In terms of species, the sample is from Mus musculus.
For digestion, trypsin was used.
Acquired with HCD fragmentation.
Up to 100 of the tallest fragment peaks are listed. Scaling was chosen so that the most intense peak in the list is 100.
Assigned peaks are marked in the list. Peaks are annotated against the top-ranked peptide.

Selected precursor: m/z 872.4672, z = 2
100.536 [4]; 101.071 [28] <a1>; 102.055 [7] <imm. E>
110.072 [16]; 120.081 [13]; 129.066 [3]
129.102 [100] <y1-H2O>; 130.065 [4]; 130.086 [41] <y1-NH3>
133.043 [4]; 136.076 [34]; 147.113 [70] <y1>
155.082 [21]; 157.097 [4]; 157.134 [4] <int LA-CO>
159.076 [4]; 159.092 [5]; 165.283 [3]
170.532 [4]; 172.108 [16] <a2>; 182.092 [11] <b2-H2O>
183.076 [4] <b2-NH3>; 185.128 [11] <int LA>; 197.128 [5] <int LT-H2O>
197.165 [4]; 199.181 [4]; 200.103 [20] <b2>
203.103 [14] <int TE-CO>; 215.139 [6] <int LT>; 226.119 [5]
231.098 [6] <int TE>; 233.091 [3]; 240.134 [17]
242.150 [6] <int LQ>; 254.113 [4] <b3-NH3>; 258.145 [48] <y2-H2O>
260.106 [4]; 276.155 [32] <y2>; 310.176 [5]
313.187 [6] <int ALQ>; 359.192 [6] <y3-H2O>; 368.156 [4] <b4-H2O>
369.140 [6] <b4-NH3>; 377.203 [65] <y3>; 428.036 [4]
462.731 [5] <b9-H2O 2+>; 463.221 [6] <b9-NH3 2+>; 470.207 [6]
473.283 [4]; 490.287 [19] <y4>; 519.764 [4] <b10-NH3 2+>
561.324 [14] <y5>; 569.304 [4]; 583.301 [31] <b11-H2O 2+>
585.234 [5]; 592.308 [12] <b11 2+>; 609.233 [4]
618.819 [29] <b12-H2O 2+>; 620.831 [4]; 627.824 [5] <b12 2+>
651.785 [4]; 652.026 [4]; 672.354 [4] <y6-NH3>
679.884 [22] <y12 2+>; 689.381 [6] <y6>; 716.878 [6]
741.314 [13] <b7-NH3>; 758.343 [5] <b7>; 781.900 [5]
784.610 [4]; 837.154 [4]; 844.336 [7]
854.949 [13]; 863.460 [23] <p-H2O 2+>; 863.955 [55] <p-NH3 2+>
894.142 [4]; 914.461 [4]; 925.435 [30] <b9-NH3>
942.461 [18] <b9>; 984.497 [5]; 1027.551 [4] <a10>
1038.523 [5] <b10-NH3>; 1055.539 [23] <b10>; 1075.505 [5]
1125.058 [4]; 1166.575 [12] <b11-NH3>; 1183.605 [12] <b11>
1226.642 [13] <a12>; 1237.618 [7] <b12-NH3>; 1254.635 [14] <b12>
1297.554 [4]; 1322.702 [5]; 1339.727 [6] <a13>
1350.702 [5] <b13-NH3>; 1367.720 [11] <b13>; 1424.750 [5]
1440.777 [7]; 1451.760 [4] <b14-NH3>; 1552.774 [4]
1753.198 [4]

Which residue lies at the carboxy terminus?
Lysine (K)

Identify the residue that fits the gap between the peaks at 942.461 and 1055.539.
Here the gap is 113.078, a match for leucine or isoleucine (L/I) with its residue mass of 113.084.

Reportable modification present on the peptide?
No, none to report.

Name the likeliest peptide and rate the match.
QAADSERLALQALTEK (prob. 99%)

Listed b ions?
b2, b7, b9, b10, b11, b12 and b13.

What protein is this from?
Cytoskeleton-associated protein 4 (Ckap4, Q8BMK4), residues 320 to 335.

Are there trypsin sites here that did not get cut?
Uncut after R7; total 1.

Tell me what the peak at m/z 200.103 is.
The peak at m/z 200.103 is assigned to b2, which represents the first 2 residues (QA), charge 1+.